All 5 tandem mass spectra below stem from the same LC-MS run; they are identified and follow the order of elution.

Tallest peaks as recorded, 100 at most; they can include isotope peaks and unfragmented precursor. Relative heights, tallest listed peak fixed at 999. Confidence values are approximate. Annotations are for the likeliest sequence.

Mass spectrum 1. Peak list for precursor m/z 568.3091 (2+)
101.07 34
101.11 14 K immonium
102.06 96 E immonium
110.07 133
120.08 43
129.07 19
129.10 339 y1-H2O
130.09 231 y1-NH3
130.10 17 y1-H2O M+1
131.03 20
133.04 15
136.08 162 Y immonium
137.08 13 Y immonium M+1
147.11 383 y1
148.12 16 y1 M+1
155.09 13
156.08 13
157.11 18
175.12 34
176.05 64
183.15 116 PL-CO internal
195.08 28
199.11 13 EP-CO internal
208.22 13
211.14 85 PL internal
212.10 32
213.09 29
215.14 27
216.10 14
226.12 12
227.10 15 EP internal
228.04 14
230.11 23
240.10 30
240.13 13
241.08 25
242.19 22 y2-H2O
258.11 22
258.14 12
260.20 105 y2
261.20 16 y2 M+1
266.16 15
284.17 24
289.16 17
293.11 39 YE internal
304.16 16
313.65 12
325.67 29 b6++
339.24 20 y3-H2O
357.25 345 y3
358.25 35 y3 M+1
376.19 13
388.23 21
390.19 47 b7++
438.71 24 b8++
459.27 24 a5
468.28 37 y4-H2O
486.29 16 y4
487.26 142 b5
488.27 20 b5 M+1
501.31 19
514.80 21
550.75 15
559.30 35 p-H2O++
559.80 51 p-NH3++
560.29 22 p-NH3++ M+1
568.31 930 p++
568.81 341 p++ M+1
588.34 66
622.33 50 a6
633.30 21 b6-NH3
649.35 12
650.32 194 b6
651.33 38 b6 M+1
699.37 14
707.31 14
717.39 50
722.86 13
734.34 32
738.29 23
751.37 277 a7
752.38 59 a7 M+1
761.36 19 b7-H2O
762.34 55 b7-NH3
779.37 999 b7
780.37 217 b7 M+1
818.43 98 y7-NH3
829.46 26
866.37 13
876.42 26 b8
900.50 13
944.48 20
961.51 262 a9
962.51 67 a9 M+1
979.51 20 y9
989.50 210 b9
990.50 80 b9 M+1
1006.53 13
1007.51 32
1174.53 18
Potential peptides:
#1 RSGSVYEPLK: very high, 99%

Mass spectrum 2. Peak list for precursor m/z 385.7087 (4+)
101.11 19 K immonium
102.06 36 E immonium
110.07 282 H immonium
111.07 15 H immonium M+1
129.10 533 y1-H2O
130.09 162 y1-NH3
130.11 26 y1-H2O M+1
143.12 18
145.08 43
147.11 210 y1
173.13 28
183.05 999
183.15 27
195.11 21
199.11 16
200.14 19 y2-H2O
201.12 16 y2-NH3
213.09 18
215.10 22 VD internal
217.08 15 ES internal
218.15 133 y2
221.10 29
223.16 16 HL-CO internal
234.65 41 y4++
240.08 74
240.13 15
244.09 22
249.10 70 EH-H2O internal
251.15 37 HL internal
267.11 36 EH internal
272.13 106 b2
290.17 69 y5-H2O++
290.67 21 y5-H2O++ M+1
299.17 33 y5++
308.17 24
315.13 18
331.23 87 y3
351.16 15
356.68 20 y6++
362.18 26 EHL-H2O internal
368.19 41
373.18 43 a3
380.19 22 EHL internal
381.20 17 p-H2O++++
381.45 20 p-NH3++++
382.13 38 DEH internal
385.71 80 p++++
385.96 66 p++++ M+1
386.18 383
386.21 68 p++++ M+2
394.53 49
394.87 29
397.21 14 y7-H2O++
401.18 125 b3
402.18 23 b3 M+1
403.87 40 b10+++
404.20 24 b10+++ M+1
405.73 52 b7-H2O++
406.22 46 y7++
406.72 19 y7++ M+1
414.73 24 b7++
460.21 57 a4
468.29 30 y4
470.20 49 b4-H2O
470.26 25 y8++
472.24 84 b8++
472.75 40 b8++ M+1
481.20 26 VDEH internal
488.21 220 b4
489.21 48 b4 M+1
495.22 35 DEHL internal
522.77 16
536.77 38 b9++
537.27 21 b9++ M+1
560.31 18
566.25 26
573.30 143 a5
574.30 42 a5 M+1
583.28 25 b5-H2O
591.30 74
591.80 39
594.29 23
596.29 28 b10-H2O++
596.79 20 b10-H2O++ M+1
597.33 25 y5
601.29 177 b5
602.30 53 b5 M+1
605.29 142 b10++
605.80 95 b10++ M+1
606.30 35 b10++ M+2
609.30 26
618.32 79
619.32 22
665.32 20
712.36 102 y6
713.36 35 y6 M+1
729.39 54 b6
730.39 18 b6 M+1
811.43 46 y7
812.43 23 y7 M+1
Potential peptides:
#1 RDESLKVDEHLAK: very high, 99%

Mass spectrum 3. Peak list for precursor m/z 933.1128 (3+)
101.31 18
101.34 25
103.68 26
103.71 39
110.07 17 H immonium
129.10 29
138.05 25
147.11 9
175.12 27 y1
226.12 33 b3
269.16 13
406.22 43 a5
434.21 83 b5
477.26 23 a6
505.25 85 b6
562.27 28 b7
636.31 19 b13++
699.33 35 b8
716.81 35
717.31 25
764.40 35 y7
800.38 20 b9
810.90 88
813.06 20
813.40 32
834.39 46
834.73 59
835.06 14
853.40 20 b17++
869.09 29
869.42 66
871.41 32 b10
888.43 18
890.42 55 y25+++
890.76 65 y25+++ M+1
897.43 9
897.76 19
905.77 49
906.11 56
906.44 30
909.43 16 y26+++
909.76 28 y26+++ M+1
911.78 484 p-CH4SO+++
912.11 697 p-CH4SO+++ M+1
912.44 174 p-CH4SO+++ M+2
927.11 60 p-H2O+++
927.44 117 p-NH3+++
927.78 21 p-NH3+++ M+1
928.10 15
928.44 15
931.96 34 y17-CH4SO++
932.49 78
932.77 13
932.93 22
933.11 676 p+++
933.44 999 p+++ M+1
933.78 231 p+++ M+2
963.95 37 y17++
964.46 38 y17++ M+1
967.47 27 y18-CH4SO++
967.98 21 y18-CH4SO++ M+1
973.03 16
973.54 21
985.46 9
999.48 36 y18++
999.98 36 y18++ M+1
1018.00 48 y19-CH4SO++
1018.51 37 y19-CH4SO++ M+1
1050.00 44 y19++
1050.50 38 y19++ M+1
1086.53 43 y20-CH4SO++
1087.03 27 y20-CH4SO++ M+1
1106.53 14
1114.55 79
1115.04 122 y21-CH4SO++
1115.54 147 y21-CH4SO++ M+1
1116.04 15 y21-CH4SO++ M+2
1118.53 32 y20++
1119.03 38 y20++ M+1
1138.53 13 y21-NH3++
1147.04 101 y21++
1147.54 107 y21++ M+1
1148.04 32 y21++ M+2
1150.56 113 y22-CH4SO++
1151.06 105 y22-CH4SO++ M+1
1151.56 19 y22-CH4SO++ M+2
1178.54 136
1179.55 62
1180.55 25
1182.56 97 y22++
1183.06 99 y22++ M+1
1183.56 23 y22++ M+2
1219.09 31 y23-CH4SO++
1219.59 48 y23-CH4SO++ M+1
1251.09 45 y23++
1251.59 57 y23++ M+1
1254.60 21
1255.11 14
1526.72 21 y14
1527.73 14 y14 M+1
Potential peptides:
#1 AGPAHAGHTAPM[Oxidation]RPSYSAQEGLAGYQR: very high, 99%

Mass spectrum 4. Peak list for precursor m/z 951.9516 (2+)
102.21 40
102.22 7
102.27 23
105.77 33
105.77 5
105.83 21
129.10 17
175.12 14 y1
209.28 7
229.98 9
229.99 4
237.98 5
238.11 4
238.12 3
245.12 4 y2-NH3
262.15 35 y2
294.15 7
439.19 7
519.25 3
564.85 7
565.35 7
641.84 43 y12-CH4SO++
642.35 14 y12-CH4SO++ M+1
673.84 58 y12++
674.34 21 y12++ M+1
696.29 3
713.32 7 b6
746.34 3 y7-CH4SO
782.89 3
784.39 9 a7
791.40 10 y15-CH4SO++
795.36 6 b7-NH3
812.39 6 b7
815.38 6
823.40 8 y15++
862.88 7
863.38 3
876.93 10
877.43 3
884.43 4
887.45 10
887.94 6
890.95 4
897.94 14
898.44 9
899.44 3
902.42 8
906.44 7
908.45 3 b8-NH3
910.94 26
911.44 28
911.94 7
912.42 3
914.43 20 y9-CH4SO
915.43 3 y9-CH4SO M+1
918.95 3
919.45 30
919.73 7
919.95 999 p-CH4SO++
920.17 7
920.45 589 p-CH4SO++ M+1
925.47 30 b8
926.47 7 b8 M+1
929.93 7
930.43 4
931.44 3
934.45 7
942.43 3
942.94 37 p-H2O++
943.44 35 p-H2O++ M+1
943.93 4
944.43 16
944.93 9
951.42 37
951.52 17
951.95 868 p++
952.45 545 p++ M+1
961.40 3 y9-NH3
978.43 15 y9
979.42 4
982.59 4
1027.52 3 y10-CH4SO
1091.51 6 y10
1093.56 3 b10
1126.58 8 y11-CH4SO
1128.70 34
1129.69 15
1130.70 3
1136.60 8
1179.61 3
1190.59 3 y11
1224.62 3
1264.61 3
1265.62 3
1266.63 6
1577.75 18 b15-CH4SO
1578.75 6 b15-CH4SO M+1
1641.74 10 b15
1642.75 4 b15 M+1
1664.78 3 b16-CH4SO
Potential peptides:
#1 [Acetyl]-TNPSDRVLPANSM[Oxidation]AESR: high, 90%

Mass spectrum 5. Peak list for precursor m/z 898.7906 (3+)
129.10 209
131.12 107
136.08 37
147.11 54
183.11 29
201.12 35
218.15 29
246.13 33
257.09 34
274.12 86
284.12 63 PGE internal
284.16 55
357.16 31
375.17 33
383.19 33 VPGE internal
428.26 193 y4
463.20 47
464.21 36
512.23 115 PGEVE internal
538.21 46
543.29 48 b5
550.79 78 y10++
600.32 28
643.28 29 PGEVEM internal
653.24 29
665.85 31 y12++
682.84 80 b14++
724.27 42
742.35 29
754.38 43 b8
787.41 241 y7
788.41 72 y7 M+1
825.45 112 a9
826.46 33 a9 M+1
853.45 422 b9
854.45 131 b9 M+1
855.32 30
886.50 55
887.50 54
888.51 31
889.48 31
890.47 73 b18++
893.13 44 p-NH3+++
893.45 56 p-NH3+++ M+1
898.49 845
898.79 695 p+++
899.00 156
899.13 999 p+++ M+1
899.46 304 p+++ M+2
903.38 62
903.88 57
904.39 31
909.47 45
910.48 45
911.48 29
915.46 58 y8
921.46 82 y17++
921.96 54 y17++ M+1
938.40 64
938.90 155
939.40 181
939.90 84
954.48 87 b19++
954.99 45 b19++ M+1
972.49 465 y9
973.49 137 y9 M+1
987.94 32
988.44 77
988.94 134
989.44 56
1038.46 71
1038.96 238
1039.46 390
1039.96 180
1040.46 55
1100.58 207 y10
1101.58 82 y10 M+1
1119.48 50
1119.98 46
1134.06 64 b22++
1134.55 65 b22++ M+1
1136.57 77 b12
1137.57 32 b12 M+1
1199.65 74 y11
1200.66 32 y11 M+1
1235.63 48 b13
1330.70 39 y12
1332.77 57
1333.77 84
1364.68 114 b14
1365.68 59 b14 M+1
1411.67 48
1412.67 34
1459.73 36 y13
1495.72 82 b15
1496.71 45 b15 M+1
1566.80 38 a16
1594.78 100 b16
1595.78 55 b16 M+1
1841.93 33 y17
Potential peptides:
#1 RTEGVGPGVPGEVEMVKGQPFDVGPR: very high, 99%

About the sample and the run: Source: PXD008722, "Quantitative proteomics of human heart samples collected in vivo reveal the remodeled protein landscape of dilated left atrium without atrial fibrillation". The sample originates from Homo sapiens. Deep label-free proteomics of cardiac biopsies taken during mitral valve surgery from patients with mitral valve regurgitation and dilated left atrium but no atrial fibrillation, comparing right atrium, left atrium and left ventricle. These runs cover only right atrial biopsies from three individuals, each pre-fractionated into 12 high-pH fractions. Sample conditions: material: right atrium biopsy; clinical group: mitral valve regurgitation; fraction: 4. Peptides were generated by digestion with trypsin. Spectra were acquired by HCD fragmentation; the instrument was Q Exactive.